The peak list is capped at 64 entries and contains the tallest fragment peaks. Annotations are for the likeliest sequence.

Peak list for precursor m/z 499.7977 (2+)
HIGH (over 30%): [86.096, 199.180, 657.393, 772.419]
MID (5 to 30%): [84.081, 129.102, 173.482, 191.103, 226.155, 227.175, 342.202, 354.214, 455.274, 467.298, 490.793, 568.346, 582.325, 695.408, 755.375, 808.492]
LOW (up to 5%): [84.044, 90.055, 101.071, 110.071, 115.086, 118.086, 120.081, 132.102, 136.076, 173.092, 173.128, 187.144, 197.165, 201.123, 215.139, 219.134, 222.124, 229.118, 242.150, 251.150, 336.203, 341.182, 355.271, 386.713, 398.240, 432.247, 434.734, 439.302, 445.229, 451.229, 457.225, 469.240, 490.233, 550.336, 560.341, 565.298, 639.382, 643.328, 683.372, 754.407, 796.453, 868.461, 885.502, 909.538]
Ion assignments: y1 90.055, y2 191.103, y4 432.247, y5 560.341, y6 657.393, y7 772.419, y7++ 386.713, y8 885.502, b2 227.175, b3 342.202, b6 695.408, b7 808.492, b8 909.538, b8++ 455.274, y2-H2O 173.092, y6-H2O 639.382, y7-H2O 754.407, a2 199.180, parent-H2O++ 490.793, internal LT-CO 187.144, internal LD-CO 201.123, internal LT 215.139, internal PK 226.155, internal LD 229.118, internal QL 242.150, internal DPK 341.182, internal PKQ 354.214, internal PKQL 467.298, internal DPKQ 469.240, internal PKQLT 568.346, imm(Q-NH3) 84.044, imm(K-NH3) 84.081, imm(L/I) 86.096, imm(Q) 101.071
Call: LLDPKQLTA [99%]
Formula: C45H79N11O14
Monoisotopic mass: 997.5808 Da
Matched intensity: 81%
Bond coverage: 8 of 8
Protein match: TBCC domain-containing protein 1 (TBCCD1, Q9NVR7)

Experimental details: Organism: Homo sapiens. No protease digestion was performed before the peptides were measured. The spectra come from Orbitrap Fusion, and fragmentation was by HCD.